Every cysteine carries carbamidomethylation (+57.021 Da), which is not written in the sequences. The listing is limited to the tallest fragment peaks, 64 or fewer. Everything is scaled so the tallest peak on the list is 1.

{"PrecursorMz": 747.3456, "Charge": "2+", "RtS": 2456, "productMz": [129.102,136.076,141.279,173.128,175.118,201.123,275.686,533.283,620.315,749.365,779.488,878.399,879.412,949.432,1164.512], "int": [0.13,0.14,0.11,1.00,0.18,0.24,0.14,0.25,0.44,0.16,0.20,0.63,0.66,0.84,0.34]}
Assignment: SLENTAEESPFNR (0.99)
Modifications: none | Formula: C62H96N18O25 | Theoretical neutral mass: 1492.6794 Da | Precursor error: -1.8 ppm | Matched intensity: 75% | Bonds covered: 8 of 12 | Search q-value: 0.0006 | Neutral mass: 1492.677 Da
Peak labels:
175.118,y1 +R
533.283,y4 +PFN
620.315,y5 +S
749.365,y6 +E
878.399,y7 +E
949.432,y8 +A
1164.512,y10 +NT
201.123,b2 +SL
173.128,a2

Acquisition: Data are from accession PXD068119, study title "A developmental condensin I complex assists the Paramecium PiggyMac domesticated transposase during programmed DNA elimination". The sample analysed here came from Paramecium tetraurelia. The sample was digested using trypsin. Mass spectrometer used: timsTOF Pro 2.